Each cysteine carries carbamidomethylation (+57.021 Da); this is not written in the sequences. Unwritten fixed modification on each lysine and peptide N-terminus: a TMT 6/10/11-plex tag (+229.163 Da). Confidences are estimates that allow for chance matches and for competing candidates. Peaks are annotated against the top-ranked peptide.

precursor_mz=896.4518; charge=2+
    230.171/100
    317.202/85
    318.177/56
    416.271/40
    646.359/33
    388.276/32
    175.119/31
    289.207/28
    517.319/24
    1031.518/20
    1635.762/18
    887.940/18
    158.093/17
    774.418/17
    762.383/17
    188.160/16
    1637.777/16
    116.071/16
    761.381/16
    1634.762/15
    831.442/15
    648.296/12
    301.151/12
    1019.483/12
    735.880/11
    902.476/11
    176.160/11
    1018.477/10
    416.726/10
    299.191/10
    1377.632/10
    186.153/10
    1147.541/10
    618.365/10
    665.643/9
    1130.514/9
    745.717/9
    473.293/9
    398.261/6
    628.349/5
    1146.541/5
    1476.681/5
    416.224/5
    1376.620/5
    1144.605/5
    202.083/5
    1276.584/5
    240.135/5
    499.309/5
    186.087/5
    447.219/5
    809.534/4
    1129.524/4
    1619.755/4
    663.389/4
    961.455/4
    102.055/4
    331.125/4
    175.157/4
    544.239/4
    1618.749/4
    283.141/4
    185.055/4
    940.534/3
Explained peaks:
102.055: E immonium
158.093: y1-NH3
175.119: y1
186.087: internal-QG
202.083: internal-SN
230.171: cleaved tag
289.207: a1
301.151: y2-NH3
317.202: b1
318.177: y2
331.125: internal-SNE
388.276: a2
398.261: b2-H2O
416.271: b2
447.219: y3
499.309: b3-H2O
517.319: b3
544.239: y4-NH3
618.365: a4
628.349: b4-H2O
646.359: b4
648.296: y5
761.381: y6
774.418: b5
831.442: b6
887.940: p-NH3 2+
902.476: b7
961.455: y8
1018.477: y9
1019.483: y9 13C
1031.518: b8
1129.524: y10-NH3
1144.605: b9
1146.541: y10
1376.620: y12
Possible peptides:
1. SVTEQGAELSNEE[Methyl]R [0.90]
Modifications: methylation on E13
Monoisotopic mass: 1790.8849 Da
Mass error: +2.3 ppm
Explained intensity: 72%
Bonds covered: 12 of 13
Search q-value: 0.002

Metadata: This one is from Mus musculus. Conditions of this sample: strain: C57BL/6 background; material: tibialis anterior muscle; health: mixed: healthy and Duchenne muscular dystrophy models; time: 80 weeks of age; multiplexed genotypes: wild type, mdx, mdx52 (3 mice each); fraction: IEF fraction 31. The protease here was trypsin. Instrument: Q Exactive, HCD.